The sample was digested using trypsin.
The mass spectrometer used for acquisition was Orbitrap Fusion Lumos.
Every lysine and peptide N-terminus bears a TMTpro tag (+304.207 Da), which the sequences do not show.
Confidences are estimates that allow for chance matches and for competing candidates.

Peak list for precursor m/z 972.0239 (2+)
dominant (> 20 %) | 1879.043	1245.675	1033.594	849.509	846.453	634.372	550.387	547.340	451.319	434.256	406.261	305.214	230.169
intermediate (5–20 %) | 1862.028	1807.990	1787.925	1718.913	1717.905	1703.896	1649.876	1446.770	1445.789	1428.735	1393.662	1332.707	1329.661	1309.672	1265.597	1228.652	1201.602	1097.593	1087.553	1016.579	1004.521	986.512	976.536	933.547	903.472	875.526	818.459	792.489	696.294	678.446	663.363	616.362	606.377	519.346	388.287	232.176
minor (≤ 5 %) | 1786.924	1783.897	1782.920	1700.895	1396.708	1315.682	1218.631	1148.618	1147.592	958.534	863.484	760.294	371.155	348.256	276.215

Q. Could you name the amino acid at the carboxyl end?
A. K, that is, lysine.

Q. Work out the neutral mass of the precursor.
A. By the relation M = (m/z − 1.00728) × 2, M is 1942.033 Da.

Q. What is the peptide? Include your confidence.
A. ELSPDGTM[Oxidation]NQVK
Confidence: almost certain

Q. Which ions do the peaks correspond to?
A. tag ion at 305.214; internal-PDGT at 371.155; a1 at 406.261; b1 at 434.256; y1 at 451.319; a2 at 519.346; b2 at 547.340; y2 at 550.387; a3 at 606.377; b3-H2O at 616.362; b3 at 634.372; y3 at 678.446; y4 at 792.489; a5 at 818.459; b5 at 846.453; y5-CH4SO at 875.526; b6 at 903.472; b7-H2O at 986.512; b7 at 1004.521; y7-CH4SO at 1033.594; b8-CH4SO at 1087.553; y7 at 1097.593; y8-CH4SO at 1148.618; b9-CH4SO at 1201.602; y9-CH4SO at 1245.675; b9 at 1265.597; y9 at 1309.672; b10-CH4SO at 1329.661; y10-CH4SO at 1332.707; b10 at 1393.662; y10 at 1396.708; b11-CH4SO at 1428.735; y11-CH4SO at 1445.789

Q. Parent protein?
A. Apolipoprotein D (Apod, P51910), residues 80 to 91.

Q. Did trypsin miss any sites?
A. Missed sites: 0.

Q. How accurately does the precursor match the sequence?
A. +0.3 ppm, based on a calculated m/z of 972.0236.

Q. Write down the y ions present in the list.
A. y1, y2, y3, y4, y7, y9 and y10.